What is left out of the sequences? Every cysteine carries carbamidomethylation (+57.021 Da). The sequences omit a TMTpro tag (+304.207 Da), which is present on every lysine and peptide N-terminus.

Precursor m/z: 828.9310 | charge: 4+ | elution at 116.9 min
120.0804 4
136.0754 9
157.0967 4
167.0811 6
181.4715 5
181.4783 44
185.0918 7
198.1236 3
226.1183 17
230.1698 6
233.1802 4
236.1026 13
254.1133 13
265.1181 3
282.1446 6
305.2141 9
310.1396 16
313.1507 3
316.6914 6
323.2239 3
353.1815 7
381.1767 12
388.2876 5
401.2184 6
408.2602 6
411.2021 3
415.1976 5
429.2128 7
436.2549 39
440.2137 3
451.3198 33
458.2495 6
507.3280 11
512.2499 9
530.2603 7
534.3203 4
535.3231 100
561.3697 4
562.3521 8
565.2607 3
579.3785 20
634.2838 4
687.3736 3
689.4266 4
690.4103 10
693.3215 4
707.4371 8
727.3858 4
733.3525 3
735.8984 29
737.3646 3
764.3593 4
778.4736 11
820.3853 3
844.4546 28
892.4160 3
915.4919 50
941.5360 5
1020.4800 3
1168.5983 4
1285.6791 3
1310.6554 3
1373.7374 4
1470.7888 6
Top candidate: MVPPDAPSSVSTGSPQPPSFTYAQQK
ID confidence: fairly confident, 90%
PTMs: only the fixed ones
Chemical formula: C135[13C]14H232N32[15N]4O46S
Monoisotopic mass: 3311.6993 Da
Cleavages seen: 12 of 25
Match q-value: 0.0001
From protein: Zyxin (Zyx, Q62523)
Location: 287-312
Neutral mass: 3311.695 Da
Order taken from the database: P3-D5, P7-V10, S11-Q16, P18-T21
Fragment assignments: b2 (535.32); b6 (915.49); b1 (436.25); y1 (451.32); y10(2+) (735.90); b5 (844.45); y2 (579.38); internal PQ (226.12); internal PPD (310.14); internal PPDA (381.18); y4 (778.47); a2 (507.33); y3-NH3 (690.41); cleaved tag (305.21); imm. Y (136.08); y2-NH3 (562.35); y3 (707.44); internal PPSF (429.21); internal PS (185.09); internal PPSFT (530.26); internal PPS (282.14); y10 (1470.79); internal PS-H2O (167.08); a1 (408.26); y5 (941.54); imm. F (120.08); y10-NH3(2+) (727.39); y9 (1373.74); internal PS-CO (157.10); internal PPSFTY (693.32); y3-H2O (689.43); b9-H2O (1168.60); y2-H2O (561.37); y9(2+) (687.37); b10 (1285.68); internal TY (265.12); internal SPQ (313.15); internal PQ-CO (198.12); internal PPDAPS (565.26)

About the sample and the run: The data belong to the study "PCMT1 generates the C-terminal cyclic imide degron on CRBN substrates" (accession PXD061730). Species in the dataset: Homo sapiens and Mus musculus. Recorded for this sample: run type: fraction series; material: hippocampus; tmt channels: wild type and Crbn knockout mice (4 each); fraction: 14. Proteolysis: trypsin. Fragmentation by HCD; spectra measured on Orbitrap Eclipse.